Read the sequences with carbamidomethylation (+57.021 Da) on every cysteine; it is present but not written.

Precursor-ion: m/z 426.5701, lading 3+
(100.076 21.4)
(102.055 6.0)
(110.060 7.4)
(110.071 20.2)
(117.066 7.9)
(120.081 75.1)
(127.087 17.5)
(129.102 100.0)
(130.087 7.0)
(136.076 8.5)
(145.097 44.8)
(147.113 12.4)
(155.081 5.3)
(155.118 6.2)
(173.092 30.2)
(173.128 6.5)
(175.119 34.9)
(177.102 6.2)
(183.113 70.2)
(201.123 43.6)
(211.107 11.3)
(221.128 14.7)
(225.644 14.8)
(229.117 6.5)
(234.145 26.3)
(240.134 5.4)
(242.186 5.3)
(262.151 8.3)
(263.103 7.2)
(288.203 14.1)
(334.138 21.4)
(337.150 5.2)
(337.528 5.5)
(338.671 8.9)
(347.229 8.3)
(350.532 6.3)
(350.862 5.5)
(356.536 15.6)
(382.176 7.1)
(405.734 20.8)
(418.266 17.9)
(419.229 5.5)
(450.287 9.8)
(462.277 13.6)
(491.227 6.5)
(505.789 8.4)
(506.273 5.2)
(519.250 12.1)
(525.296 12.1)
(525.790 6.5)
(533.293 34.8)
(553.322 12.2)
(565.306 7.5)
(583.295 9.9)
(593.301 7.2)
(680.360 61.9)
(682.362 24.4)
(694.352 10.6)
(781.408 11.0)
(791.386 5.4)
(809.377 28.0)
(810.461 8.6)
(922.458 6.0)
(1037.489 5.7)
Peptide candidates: {"(pyro)-QVGSLKEQHLR": "very strong"}
Mods: cyclisation to pyroglutamate on the N-terminus; Formula: C55H92N18O17; Calculated monoisotopic mass: 1276.6888 Da; Cleavages seen: 8 of 10; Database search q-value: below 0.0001; From protein: Sarcolemmal membrane-associated protein (Slmap, Q3URD3); Protein positions: 738-748; Measured neutral mass: 1276.688 Da; Order not fixed by the main ion series: Q1-V2, Q8-H9
Ion assignments:
175.119	y1
288.203	y2
553.322	y4
682.362	y5
810.461	y6
405.734	y6^2+
462.277	y7^2+
505.789	y8^2+
337.528	y8^3+
356.536	y9^3+
211.107	b2
525.296	y9-18^2+
525.790	y9-17^2+
337.150	b4-18
183.113	a2
240.134	a3
102.055	immonium E
110.071	immonium H
Probably mixed in: LKDIDEDFKR (3+), giving b2 242.186, y4 565.306, y5 694.352, y6 809.377, y7 922.458, y8 1037.489

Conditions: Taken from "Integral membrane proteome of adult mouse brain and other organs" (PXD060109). The sample was obtained from Mus musculus. Sample details: genotype: wild type; material: lung; extract: integral membrane fraction (carbonate-extracted); time: adult. Digest: trypsin.